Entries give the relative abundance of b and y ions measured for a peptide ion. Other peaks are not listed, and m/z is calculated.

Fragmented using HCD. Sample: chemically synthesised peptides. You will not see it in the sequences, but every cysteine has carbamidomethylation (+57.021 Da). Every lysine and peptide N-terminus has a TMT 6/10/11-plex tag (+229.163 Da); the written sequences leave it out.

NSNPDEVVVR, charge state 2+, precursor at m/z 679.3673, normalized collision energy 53
```
175.119	100.0 [y1]
274.187	15.0 [y2]
344.213	46.0 [b1]
373.256	7.0 [y3]
431.245	30.0 [b2]
472.324	12.0 [y4]
545.288	50.0 [b3]
601.367	15.0 [y5]
642.341	3.0 [b4]
757.368	27.0 [b5]
813.446	2.0 [y7]
886.410	9.0 [b6]
```

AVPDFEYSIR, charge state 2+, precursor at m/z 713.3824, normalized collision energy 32
```
175.119	39.0 [y1]
288.203	5.0 [y2]
301.207	84.0 [b1]
375.235	4.0 [y3]
400.276	100.0 [b2]
513.748	3.0 [y8^2]
538.298	38.0 [y4]
612.355	63.0 [b4]
667.341	3.0 [y5]
759.424	16.0 [b5]
814.409	83.0 [y6]
888.466	44.0 [b6]
929.436	6.0 [y7]
1026.489	95.0 [y8]
1051.530	10.0 [b7]
1125.557	21.0 [y9]
1138.562	13.0 [b8]
1251.646	8.0 [b9]
```

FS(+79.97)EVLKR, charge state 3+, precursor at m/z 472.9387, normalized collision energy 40
```
175.119	96.0 [y1]
266.692	8.0 [y2^2]
323.234	26.0 [y3^2]
372.768	100.0 [y4^2]
377.239	16.0 [b1]
437.290	18.0 [y5^2]
532.377	3.0 [y2]
544.237	2.0 [b2]
673.280	3.0 [b3]
744.529	2.0 [y4]
772.348	2.0 [b4]
```

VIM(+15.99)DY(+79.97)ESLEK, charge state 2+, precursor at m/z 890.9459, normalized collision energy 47
```
329.239	100.0 [b1]
376.276	46.0 [y1]
442.323	31.0 [b2]
505.318	17.0 [y2]
618.402	10.0 [y3]
704.385	2.0 [b4]
705.434	9.0 [y4]
834.477	2.0 [y5]
1077.507	2.0 [y6]
1192.534	1.0 [y7]
```

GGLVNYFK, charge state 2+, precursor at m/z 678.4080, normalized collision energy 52
```
287.192	32.0 [b1]
344.213	100.0 [b2]
376.276	18.0 [y1]
457.297	59.0 [b3]
523.344	7.0 [y2]
556.366	17.0 [b4]
670.409	14.0 [b5]
686.407	2.0 [y3]
800.450	1.0 [y4]
```

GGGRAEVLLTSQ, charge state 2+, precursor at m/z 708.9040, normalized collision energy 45
```
147.076	48.8 [y1]
234.108	30.2 [y2]
287.192	5.8 [b1]
344.213	5.8 [b2]
379.211	100.0 [b6^2]
401.235	8.1 [b3]
428.746	31.4 [b7^2]
485.288	34.9 [b8^2]
541.830	12.8 [b9^2]
557.336	4.7 [b4]
592.353	2.3 [b10^2]
628.373	3.5 [b5]
757.415	24.4 [b6]
856.484	16.3 [b7]
969.568	14.0 [b8]
1082.652	2.3 [b9]
1130.616	2.3 [y11]
```

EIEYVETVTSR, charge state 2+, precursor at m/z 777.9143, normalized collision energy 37
```
175.119	55.0 [y1]
262.151	15.0 [y2]
359.213	100.0 [b1]
363.199	13.0 [y3]
462.267	10.0 [y4]
472.297	33.0 [b2]
563.315	48.0 [y5]
601.339	83.0 [b3]
692.357	17.0 [y6]
764.403	93.0 [b4]
791.426	28.0 [y7]
863.471	57.0 [b5]
954.489	40.0 [y8]
992.514	53.0 [b6]
1083.532	36.0 [y9]
1093.562	27.0 [b7]
1192.630	4.0 [b8]
1196.616	45.0 [y10]
1293.678	2.0 [b9]
1380.710	14.0 [b10]
```

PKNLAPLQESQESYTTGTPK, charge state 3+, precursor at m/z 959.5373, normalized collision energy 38
```
237.168	1.0 [y2^2]
316.202	2.0 [y4^2]
342.744	1.0 [b2^2]
376.276	15.0 [y1]
399.766	10.0 [b3^2]
456.308	21.0 [b4^2]
473.328	100.0 [y2]
491.826	46.0 [b5^2]
540.352	9.0 [b6^2]
574.376	7.0 [y3]
596.895	16.0 [b7^2]
631.398	21.0 [y4]
660.924	16.0 [b8^2]
684.481	4.0 [b2]
725.445	13.0 [b9^2]
732.445	17.0 [y5]
768.961	7.0 [b10^2]
798.524	11.0 [b3]
832.990	4.0 [b11^2]
833.493	21.0 [y6]
897.512	4.0 [b12^2]
911.608	13.0 [b4]
941.028	3.0 [b13^2]
982.645	28.0 [b5]
996.556	5.0 [y7]
1083.588	5.0 [y8]
1192.782	3.0 [b7]
1212.631	2.0 [y9]
1320.840	2.0 [b8]
1449.883	1.0 [b9]
```

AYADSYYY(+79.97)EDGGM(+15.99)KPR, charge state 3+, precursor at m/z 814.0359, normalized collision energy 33
```
175.119	6.0 [y1]
272.172	20.0 [y2]
301.207	13.0 [b1]
315.218	6.0 [y3^2]
388.736	1.0 [y4^2]
417.247	4.0 [y5^2]
445.758	100.0 [y6^2]
464.271	9.0 [b2]
503.271	24.0 [y7^2]
535.308	6.0 [b3]
567.792	3.0 [y8^2]
629.430	1.0 [y3]
650.335	34.0 [b4]
689.307	2.0 [y9^2]
737.367	12.0 [b5]
770.839	2.0 [y10^2]
890.508	3.0 [y6]
895.887	8.0 [y12^2]
900.430	15.0 [b6]
988.919	2.0 [y14^2]
1005.535	2.0 [y7]
1063.493	9.0 [b7]
1084.968	4.0 [b14^2]
1133.494	4.0 [b15^2]
1306.523	3.0 [b8]
1435.566	5.0 [b9]
1550.593	21.0 [b10]
```

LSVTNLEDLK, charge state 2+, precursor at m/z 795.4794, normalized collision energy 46
```
343.254	81.0 [b1]
376.276	45.0 [y1]
430.286	100.0 [b2]
489.360	55.0 [y2]
529.355	29.0 [b3]
604.387	14.0 [y3]
630.402	22.0 [b4]
733.429	7.0 [y4]
744.445	26.0 [b5]
846.513	3.0 [y5]
857.529	8.0 [b6]
986.572	6.0 [b7]
1101.599	5.0 [b8]
```

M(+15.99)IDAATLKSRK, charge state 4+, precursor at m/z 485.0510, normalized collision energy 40
```
266.692	7.7 [y2^2]
310.208	3.8 [y3^2]
363.922	15.4 [y5^3]
376.276	23.1 [y1]
377.206	7.7 [b1]
397.604	3.8 [y6^3]
421.283	7.7 [y7^3]
444.962	100.0 [y8^3]
483.305	11.5 [y9^3]
490.290	3.8 [b2]
520.999	26.9 [y10^3]
545.379	3.8 [y5^2]
595.903	11.5 [y6^2]
605.317	11.5 [b3]
631.421	11.5 [y7^2]
666.940	11.5 [y8^2]
676.354	7.7 [b4]
724.453	15.4 [y9^2]
```

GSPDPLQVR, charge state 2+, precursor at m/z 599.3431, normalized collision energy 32
```
175.119	8.0 [y1]
287.192	3.0 [b1]
374.224	7.0 [b2]
586.303	91.0 [b4]
612.383	100.0 [y5]
683.356	2.0 [b5]
796.440	5.0 [b6]
824.462	3.0 [y7]
911.495	1.0 [y8]
924.499	4.0 [b7]
1023.567	2.0 [b8]
```

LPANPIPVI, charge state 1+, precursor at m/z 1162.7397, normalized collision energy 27
```
132.102	2.0 [y1]
328.223	7.0 [y3]
343.254	16.0 [b1]
440.307	2.0 [b2]
511.344	6.0 [b3]
538.360	6.0 [y5]
625.387	37.0 [b4]
652.403	1.0 [y6]
722.440	10.0 [b5]
820.493	23.0 [y8]
835.524	100.0 [b6]
932.577	1.0 [b7]
1031.645	10.0 [b8]
```

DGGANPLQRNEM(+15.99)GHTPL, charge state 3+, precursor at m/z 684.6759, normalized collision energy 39
```
132.102	1.0 [y1]
229.155	100.0 [y2]
330.202	6.0 [y3]
345.197	17.0 [b1]
402.219	3.0 [b2]
459.240	8.0 [b3]
530.277	15.0 [b4]
569.812	6.0 [b9^2]
626.833	5.0 [b10^2]
644.320	43.0 [b5]
691.355	20.0 [b11^2]
741.373	3.0 [b6]
761.875	15.0 [y13^2]
764.872	5.0 [b12^2]
793.383	7.0 [b13^2]
854.457	4.0 [b7]
861.913	2.0 [b14^2]
982.516	2.0 [b8]
```